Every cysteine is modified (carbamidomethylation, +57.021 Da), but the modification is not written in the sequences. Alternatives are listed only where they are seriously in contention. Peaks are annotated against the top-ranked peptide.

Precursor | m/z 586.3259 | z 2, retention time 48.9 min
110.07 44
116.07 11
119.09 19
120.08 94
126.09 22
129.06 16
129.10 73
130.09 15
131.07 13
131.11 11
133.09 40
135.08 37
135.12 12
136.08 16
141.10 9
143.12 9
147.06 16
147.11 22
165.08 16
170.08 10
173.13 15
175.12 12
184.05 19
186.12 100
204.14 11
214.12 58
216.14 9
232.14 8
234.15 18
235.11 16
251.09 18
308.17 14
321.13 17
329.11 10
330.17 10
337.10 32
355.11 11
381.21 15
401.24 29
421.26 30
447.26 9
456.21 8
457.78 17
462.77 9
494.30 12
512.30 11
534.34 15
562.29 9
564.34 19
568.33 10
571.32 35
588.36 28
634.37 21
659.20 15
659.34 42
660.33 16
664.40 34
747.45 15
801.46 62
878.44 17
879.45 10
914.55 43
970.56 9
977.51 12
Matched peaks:
y1 +K	147.11
y2 +S	234.15
y3 +F	381.21
y4 +I	494.30
b2 +NV	214.12
y1-H2O	129.10
y1-NH3	130.09
y2-H2O	216.14
a2	186.12
K[+86.0004]IFS internal	562.29
imm H	110.07
imm F	120.08
Matches:
1. NVIHK[+86.0004]IFSK	98%
Modifications: malonylation on K5
Intensity explained: 33%
From protein: Eukaryotic translation initiation factor 3 subunit B (Eif3b, Q8JZQ9)
Species: Mus musculus
Residues whose order the peaks leave open: N1-V2, I3-K5

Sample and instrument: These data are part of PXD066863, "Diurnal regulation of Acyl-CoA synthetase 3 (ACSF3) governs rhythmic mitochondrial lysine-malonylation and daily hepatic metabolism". The sample originates from Mus musculus. Recorded for this sample: material: liver; genotype: Acsf3 knockdown (sh-Acsf3); time: 21 hour; extract: anti-malonyl-lysine antibody enrichment; spike-in: heavy SILAC liver reference mix. The digesting enzyme was trypsin. Instrument: Orbitrap Exploris 480 (fragmentation by HCD).